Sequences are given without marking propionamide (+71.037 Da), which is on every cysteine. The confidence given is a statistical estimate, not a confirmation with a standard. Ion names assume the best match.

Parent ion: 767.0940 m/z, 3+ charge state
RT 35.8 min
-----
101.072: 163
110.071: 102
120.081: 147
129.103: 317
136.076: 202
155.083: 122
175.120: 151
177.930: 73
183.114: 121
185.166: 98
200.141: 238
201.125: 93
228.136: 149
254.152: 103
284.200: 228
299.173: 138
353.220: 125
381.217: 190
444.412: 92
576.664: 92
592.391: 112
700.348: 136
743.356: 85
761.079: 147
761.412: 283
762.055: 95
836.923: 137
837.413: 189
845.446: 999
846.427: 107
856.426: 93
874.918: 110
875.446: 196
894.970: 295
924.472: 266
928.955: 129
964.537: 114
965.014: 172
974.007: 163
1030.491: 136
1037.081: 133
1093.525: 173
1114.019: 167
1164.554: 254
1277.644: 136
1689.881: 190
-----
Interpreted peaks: y1 +R (175.120) | y5 (700.348) | y6 +H (837.413) | y8 +QQ (1093.525) | y9 +A (1164.554) | y10 +L (1277.644) | y14 (1689.881) | y14^2+ (845.446) | y15^2+ +V (894.970) | b2 +QV (228.136) | b3 +A (299.173) | y14-NH3^2+ (836.923) | b4-NH3 (381.217) | b6-H2O (592.391) | a1 (101.072) | a2 (200.141) | precursor-NH3^3+ (761.412) | int. AVL (284.200) | immonium H (110.071) | immonium F (120.081) | immonium Y (136.076)
Assignment: QVAVLVPTTILAQQHYNTFR (confidence 99%)
Mass error: +5.1 ppm
Share of listed intensity explained: 58%
Bond coverage: 10 of 19
Precursor neutral mass: 2298.260 Da
Order not fixed by the main ion series: Q1-V2, V4-L5, P7-I10, Y16-F19

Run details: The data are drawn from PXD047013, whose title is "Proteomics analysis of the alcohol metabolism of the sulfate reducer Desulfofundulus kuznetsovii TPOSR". The origin of the sample is Desulfofundulus sp. TPOSR. The sample: strain: TPOSR (DSM 110707); genome: GCF_011393055.1; material: cells; treatment: lactate (20 mM) as electron donor; time: mid-exponential phase. Digestion protease: trypsin. Fragmentation by HCD; spectra measured on Orbitrap Exploris 480.